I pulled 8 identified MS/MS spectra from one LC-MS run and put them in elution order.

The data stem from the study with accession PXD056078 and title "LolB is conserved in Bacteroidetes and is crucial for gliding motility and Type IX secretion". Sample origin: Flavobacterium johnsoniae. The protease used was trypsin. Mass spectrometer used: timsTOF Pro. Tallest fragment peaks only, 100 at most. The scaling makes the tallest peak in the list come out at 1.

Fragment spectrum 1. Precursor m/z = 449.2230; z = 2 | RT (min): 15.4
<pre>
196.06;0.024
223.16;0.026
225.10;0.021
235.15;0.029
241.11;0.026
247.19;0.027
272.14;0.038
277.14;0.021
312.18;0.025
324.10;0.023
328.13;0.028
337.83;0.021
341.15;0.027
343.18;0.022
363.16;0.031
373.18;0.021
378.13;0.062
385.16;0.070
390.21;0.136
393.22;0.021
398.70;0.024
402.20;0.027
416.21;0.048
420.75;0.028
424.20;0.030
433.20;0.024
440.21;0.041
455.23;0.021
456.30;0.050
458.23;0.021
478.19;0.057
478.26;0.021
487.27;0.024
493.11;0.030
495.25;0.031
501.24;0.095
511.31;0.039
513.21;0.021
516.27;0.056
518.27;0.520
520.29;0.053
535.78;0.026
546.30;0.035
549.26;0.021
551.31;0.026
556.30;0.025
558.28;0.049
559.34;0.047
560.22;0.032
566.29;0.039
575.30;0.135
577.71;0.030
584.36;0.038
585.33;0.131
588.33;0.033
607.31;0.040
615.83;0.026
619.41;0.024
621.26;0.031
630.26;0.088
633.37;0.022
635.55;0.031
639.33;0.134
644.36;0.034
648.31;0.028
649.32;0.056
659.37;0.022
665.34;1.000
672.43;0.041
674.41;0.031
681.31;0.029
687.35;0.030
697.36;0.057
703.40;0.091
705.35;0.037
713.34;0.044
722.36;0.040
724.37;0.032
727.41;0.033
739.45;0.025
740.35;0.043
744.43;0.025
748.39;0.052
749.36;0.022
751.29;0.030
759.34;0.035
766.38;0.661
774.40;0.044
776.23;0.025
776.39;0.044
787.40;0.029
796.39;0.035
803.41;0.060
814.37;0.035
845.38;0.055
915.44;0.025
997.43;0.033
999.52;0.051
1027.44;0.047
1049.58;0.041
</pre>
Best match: MTFQNTR [high]
Share of listed intensity explained: 42% | Taxon: Flavobacterium johnsoniae | Residues the ladder does not order: N5-R7
Peaks accounted for:
373.18 → y3-NH3
390.21 → y3
440.21 → precursor-H2O²⁺
501.24 → y4-NH3
518.27 → y4
648.31 → y5-NH3
665.34 → y5
749.36 → y6-NH3
766.38 → y6

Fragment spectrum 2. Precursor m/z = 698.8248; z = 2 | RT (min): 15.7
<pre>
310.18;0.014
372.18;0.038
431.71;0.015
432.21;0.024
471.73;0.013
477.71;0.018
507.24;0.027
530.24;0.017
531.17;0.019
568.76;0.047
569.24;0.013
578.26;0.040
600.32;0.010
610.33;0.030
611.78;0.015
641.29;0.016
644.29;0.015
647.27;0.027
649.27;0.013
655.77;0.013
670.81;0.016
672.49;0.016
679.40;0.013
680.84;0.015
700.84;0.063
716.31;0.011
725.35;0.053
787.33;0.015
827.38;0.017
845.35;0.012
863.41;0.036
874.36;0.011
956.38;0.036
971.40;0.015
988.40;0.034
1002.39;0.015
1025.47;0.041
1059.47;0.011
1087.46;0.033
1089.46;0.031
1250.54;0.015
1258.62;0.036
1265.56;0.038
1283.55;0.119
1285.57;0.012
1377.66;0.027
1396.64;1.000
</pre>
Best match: LEEYHDSNVYK [very high]
Share of listed intensity explained: 71% | Taxon: Flavobacterium johnsoniae | Residues the ladder does not order: none
Peaks accounted for:
310.18 → y2
372.18 → b3
431.71 → y7²⁺
568.76 → y9-H2O²⁺
569.24 → y9-NH3²⁺
610.33 → y5
725.35 → y6
787.33 → b6
874.36 → b7
988.40 → b8
1025.47 → y8
1059.47 → a9
1087.46 → b9
1250.54 → b10
1265.56 → y10-H2O
1283.55 → y10
1396.64 → precursor

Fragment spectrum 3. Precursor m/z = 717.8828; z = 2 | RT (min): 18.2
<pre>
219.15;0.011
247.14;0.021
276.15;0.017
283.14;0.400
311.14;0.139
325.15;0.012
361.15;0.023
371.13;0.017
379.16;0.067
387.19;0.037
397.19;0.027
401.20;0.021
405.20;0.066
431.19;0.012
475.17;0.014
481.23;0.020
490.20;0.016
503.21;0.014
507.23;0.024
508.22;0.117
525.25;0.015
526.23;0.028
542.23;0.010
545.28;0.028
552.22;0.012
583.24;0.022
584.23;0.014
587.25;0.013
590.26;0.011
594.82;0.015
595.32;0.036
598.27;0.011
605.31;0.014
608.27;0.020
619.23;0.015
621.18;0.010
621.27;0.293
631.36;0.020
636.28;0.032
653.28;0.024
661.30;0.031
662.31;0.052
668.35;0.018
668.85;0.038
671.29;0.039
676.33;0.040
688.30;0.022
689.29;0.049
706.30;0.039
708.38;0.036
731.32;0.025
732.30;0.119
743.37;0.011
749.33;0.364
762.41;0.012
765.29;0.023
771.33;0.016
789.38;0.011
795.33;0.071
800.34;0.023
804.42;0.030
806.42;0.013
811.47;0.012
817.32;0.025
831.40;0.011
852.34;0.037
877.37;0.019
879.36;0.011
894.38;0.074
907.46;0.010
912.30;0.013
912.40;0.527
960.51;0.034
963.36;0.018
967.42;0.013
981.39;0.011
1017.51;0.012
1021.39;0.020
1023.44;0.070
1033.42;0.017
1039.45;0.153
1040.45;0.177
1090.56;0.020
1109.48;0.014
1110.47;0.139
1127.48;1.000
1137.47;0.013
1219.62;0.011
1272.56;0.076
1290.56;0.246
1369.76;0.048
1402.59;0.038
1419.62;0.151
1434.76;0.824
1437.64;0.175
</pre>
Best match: VFVEGVKTNNEAK [high]
Share of listed intensity explained: 15% | Taxon: Flavobacterium johnsoniae | Residues the ladder does not order: G5-V6, T8-K13
Peaks accounted for:
545.28 → y10²⁺
594.82 → y11²⁺
668.35 → y12²⁺
676.33 → y6
804.42 → y7
960.51 → y9
1434.76 → precursor

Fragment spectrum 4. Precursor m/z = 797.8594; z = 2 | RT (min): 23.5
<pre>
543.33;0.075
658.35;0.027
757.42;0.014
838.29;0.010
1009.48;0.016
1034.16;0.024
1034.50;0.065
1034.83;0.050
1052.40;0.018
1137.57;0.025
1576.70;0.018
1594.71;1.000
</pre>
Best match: (-17.03)-QSGSDGADHVDPASLR [high]
Share of listed intensity explained: 87% | Taxon: Flavobacterium johnsoniae | Residues the ladder does not order: Q1-D5, G6-H9, P12-R16
Peaks accounted for:
543.33 → y5
658.35 → y6
757.42 → y7
838.29 → b9
1052.40 → b11
1137.57 → y11
1594.71 → precursor

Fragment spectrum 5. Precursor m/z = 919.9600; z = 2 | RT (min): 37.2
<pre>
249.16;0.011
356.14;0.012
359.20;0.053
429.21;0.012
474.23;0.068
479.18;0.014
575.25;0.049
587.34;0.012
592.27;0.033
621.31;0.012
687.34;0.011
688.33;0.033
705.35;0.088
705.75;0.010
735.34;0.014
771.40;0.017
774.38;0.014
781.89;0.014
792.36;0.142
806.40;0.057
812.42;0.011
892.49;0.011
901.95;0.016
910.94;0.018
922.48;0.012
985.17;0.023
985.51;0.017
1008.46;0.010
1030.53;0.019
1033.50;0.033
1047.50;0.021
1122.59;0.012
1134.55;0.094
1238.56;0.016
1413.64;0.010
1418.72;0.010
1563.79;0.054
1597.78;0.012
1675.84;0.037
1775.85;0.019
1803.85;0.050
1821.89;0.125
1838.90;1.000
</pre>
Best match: YLSGGNITLQGNFDPSR [very high]
Share of listed intensity explained: 77% | Taxon: Flavobacterium johnsoniae | Residues the ladder does not order: S3-N6, L9-Q10, N12-F13, P15-R17
Peaks accounted for:
249.16 → a2
359.20 → y3
474.23 → y4
575.25 → b6-NH3
592.27 → b6
687.34 → b7-H2O
688.33 → b7-NH3
705.35 → b7
735.34 → y6
781.89 → y15²⁺
792.36 → y7
806.40 → b8
910.94 → precursor-H2O²⁺
1030.53 → b10-NH3
1033.50 → y9
1134.55 → y10
1675.84 → y16
1838.90 → precursor

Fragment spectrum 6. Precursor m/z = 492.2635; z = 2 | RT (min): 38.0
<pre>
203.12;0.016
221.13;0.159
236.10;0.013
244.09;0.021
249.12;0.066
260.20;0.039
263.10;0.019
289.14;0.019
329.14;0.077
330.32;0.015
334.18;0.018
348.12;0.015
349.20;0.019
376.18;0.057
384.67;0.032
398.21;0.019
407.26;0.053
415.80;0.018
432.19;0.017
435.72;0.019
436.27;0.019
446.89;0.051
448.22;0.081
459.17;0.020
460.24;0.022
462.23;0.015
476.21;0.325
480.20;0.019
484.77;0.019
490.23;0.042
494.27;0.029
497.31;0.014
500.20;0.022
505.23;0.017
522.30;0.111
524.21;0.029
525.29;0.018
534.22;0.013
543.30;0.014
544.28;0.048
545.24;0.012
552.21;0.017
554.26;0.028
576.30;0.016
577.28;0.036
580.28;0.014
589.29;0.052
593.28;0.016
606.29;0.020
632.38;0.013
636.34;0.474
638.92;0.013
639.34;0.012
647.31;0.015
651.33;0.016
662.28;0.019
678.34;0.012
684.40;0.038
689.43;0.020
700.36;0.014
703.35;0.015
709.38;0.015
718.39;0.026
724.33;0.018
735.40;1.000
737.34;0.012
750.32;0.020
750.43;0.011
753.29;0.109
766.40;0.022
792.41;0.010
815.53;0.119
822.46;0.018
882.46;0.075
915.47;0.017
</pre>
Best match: TFVNDFIK [very high]
Share of listed intensity explained: 62% | Residues the ladder does not order: I7-K8
Peaks accounted for:
221.13 → a2
249.12 → b2
260.20 → y2
329.14 → int(VND)
407.26 → y3
462.23 → b4
476.21 → int(FVND)
490.23 → int(NDFI)
522.30 → y4
636.34 → y5
718.39 → y6-NH3
724.33 → b6
735.40 → y6
882.46 → y7

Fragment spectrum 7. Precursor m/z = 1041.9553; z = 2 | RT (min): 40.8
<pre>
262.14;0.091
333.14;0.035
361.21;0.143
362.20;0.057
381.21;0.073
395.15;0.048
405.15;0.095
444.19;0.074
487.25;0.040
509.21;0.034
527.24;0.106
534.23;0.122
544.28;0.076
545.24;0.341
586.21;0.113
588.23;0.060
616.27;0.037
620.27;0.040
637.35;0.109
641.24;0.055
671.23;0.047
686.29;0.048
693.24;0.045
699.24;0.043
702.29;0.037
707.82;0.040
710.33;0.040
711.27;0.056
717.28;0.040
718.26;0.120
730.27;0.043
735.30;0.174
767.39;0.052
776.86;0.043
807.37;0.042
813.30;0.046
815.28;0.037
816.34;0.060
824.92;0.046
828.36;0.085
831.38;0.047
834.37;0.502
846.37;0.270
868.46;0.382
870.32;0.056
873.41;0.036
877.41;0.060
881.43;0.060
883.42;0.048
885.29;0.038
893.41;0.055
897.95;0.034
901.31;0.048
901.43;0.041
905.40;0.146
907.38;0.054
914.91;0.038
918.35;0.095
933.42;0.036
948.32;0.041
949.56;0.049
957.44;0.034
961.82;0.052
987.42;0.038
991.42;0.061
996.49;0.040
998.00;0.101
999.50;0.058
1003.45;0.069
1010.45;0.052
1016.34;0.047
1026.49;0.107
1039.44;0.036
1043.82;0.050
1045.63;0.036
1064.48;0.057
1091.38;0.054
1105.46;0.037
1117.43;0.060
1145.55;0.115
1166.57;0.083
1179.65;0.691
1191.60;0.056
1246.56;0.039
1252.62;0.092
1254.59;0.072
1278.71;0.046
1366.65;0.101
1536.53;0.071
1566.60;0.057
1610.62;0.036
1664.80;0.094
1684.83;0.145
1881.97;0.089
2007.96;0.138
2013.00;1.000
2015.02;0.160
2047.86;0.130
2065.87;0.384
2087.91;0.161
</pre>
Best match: DGSYYMNSNGLDEYIVDK [high]
Share of listed intensity explained: 9% | Residues the ladder does not order: D1-Y5, S8-L11, D12-E13, Y14-I15, D17-K18
Peaks accounted for:
262.14 → y2
361.21 → y3
586.21 → b5
637.35 → y5
699.24 → b6-H2O
813.30 → b7-H2O
881.43 → y7
901.31 → b8-NH3
1252.62 → y11
1366.65 → y12

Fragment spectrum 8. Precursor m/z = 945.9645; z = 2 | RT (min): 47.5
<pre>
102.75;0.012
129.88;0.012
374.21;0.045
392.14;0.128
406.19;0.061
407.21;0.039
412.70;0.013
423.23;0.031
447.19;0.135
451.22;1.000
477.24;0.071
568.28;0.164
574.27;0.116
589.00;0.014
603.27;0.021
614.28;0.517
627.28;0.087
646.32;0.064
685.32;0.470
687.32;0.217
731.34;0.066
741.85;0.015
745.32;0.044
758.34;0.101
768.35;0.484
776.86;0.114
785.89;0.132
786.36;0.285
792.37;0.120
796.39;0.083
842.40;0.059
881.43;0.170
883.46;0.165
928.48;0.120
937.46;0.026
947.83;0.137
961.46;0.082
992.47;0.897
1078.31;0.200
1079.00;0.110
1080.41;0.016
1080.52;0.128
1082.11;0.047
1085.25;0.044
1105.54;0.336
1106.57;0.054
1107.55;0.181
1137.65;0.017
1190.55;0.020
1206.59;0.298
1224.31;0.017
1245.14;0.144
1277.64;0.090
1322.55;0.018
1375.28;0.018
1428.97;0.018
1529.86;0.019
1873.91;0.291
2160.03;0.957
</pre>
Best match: (-17.03)-QPLEYATISIM(+15.99)APNDTK [high]
Share of listed intensity explained: 51% | Residues the ladder does not order: Q1-E4, S9-K17
Peaks accounted for:
406.19 → int(LEY)
451.22 → b4
614.28 → b5
685.32 → b6
768.35 → b7-H2O
776.86 → y14-NH3²⁺
786.36 → b7
881.43 → b8-H2O
992.47 → y9
1105.54 → y10
1206.59 → y11
1277.64 → y12